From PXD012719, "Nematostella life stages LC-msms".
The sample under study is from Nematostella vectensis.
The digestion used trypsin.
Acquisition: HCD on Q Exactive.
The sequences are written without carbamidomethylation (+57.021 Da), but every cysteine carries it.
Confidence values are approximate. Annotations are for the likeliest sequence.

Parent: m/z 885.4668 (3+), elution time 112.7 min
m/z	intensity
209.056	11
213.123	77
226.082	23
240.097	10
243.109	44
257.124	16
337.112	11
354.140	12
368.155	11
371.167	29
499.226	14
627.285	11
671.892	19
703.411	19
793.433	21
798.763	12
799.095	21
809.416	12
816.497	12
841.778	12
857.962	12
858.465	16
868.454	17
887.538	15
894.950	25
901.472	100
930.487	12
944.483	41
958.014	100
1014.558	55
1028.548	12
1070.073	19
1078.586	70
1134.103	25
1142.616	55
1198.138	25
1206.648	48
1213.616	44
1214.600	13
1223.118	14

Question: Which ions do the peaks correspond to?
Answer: b2-NH3 (226.082), b2 (243.109), int(QQ) (257.124), b3-NH3 (354.140), b3 (371.167), b4 (499.226), b5 (627.285), y12++ (671.892), y6 (703.411), y14++ (793.433), y7 (816.497), y15++ (857.962), y15++ iso1 (858.465), y8 (887.538), y16++ (901.472), y17++ (958.014), y18++ (1014.558), y19-NH3++ (1070.073), y19++ (1078.586), y20-NH3++ (1134.103), y20++ (1142.616), y21-NH3++ (1198.138), y21++ (1206.648)

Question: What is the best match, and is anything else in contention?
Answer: NQQQQIISEQDRGLEALSSIIQR - 0.99